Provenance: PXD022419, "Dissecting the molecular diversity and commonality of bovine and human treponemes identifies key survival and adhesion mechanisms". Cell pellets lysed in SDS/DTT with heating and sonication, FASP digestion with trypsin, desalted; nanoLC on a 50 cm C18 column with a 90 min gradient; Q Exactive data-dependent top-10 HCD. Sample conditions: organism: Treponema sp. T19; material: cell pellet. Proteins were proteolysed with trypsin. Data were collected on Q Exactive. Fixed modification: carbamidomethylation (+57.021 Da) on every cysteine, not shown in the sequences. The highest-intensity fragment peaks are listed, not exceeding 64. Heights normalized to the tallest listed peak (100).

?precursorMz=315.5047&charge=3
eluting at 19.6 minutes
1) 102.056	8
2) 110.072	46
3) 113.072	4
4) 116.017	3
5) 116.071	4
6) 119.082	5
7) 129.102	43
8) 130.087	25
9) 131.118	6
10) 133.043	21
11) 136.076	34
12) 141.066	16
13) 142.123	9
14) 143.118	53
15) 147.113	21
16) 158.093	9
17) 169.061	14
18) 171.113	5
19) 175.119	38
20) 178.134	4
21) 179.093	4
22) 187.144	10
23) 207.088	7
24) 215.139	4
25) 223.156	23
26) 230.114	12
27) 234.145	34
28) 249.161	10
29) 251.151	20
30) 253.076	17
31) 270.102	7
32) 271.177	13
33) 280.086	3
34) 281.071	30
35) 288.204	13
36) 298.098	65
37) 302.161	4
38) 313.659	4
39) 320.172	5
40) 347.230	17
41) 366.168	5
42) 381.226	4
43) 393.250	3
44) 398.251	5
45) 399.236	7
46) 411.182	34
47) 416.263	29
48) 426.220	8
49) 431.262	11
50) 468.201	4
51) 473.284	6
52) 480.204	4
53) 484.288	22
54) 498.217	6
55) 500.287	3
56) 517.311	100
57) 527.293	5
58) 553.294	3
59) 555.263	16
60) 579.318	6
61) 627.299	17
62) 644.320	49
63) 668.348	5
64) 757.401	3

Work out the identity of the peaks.
y1: 175.119
y3: 426.220
y4: 555.263
y5: 668.348
y1-NH3: 158.093
a2: 249.161
imm E: 102.056
imm H: 110.072
imm Y: 136.076

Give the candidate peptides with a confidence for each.
IYIEHNR, good, 90%

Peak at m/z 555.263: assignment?
What appears at m/z 555.263 is y4, namely the last 4 residues (EHNR), charge 1+.